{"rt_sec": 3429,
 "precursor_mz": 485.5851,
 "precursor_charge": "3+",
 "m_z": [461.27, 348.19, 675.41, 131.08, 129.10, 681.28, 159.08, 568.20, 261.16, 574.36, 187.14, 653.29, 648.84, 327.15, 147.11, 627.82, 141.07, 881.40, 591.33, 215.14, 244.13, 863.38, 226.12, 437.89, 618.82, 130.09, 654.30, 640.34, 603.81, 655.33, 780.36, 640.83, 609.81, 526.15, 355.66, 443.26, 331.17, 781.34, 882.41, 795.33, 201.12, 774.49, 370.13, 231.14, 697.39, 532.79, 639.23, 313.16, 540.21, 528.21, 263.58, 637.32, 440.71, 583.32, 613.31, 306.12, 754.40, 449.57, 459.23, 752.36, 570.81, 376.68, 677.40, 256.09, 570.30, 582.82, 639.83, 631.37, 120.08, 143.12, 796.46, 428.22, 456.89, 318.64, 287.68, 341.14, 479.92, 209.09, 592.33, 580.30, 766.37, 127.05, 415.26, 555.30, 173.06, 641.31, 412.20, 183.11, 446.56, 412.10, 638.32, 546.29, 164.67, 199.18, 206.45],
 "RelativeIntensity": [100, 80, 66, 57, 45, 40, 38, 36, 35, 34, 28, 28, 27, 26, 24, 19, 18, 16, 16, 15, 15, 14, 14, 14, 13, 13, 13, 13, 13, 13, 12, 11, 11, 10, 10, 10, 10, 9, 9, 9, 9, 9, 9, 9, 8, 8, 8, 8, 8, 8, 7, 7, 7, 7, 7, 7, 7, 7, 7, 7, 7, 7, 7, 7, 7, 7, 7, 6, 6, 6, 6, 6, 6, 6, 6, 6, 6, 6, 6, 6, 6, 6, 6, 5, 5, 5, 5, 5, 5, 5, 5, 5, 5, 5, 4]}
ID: GTDGSQIVTILSNK with a sodium ion in place of a proton (+21.982 Da) (unlocalised)
Probability correct: 0.90
Measured neutral mass: 1453.733 Da
Annotation: 129.10 [y1-H2O]; 130.09 [y1-NH3]; 131.08 [y2(2+)]; 141.07 [b2-H2O]; 147.11 [y1]; 159.08 [b2]; 183.11 [VT-H2O internal]; 187.14 [TI-CO internal]; 201.12 [VT internal]; 215.14 [TI internal]; 231.14 [y4(2+)]; 244.13 [y2-NH3]; 261.16 [y2]; 287.68 [y5(2+)]; 331.17 [y3-NH3]; 348.19 [y3]; 415.26 [TILS internal]; 443.26 [y4-H2O]; 461.27 [y4]; 479.92 [precursor-NH3(3+)]; 540.21 [a6]; 568.20 [b6]; 574.36 [y5]; 639.83 [y12-H2O(2+)]; 640.34 [y12-NH3(2+)]; 648.84 [y12(2+)]; 653.29 [a7]; 675.41 [y6]; 681.28 [b7]; 774.49 [y7]; 780.36 [b8]; 863.38 [b9-H2O]; 881.40 [b9]

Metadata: Organisms in this study: Lathyrus oleraceus and Aspergillus oryzae RIB40. The study asks how spore inoculum size affects solid-state fermentation of whole yellow pea by Aspergillus oryzae, grown for 7 days. Aqueous extracts of colonized peas from different inoculum sizes were compared by secretome proteomics, alongside enzyme assays, colonization, biomass loss and sporulation. Experimental condition: material: aqueous extract of colonized pea; time: 7 days; medium: whole yellow pea (solid-state fermentation). Proteolytic enzyme: trypsin. The experiment used Orbitrap Exploris 480 as its mass spectrometer.